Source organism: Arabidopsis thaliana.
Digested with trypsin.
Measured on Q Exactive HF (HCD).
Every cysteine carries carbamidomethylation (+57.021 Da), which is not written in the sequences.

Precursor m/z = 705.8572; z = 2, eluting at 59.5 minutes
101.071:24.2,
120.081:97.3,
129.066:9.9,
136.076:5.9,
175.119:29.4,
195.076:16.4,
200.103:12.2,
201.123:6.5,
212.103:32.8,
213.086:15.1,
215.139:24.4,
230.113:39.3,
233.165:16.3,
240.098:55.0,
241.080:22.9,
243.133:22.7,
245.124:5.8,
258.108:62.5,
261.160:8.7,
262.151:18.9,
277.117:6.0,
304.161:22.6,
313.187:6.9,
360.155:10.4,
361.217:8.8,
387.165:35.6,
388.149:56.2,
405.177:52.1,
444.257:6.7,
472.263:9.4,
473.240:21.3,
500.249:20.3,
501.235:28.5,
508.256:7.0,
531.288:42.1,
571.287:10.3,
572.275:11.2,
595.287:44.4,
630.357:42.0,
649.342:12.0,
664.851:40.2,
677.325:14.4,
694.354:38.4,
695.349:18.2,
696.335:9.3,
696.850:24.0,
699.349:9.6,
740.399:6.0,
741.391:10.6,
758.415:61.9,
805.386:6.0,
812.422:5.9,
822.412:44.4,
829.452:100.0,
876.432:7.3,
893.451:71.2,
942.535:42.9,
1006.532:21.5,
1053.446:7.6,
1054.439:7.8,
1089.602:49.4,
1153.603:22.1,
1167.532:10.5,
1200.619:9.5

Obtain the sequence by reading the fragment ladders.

With a charge of 2+, the precursor at m/z 705.8572 amounts to 1409.700 Da as a neutral molecule.

y ladder, starting at 19.018 for water plus a proton, read from the C-terminus:
y1 175.119: +156.101 = R
y2 262.151: +87.032 = S
y3 361.217: +99.066 = V
y4 508.256: +147.039 = M(+15.99)
y5 595.287: +87.031 = S
y6 694.354: +99.067 = V
y7 822.412: +128.058 = Q
y8 893.451: +71.039 = A
y9 1006.532: +113.081 = L/I
y10 1153.603: +147.071 = F
Spacing between the final y ion and MH+: 257.10 = a gap that fits A + W, or E + Q (order open)

Beginning at a proton (1.007), read the b ions from the N-terminus:
b2 258.108: +257.101 = a gap that fits A + W, or C(+57.02) + P, or E + Q (order open)
b3 405.177: +147.069 = F

Combined: (257.101 Da)FLAQVSM[Oxidation]VSR. These steps give only the mass of each gap. Any L could be I.

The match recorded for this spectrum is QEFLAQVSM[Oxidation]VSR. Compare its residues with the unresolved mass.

QE weighs 257.101, for the gap of 257.101.
Whole peptide: calculated 1409.697 Da, measured 1409.700.

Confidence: 99%
Fragment assignments: y8-CH4SO (829.452), imm(F) (120.081), y8 (893.451), b2 (258.108), y7-CH4SO (758.415), b3-NH3 (388.149), b2-H2O (240.098), b3 (405.177), y10-CH4SO (1089.602), y5 (595.287), y7 (822.412), y9-CH4SO (942.535), y5-CH4SO (531.288), y6-CH4SO (630.357), a2 (230.113), y6 (694.354), b3-H2O (387.165), y1 (175.119), b4-NH3 (501.235), a1 (101.071), parent-H2O++ (696.850), b2-NH3 (241.080), y10 (1153.603), y9 (1006.532), b4-H2O (500.249), y2 (262.151), internal FL-CO (233.165), y6-NH3 (677.325), internal AQ (200.103), b5-NH3 (572.275), b5-H2O (571.287), b6-H2O (699.349), y3 (361.217), internal FL (261.160), y8-NH3 (876.432), y4 (508.256), internal LAQ (313.187), y4-CH4SO (444.257), y7-NH3 (805.386), internal EF (277.117), y2-NH3 (245.124)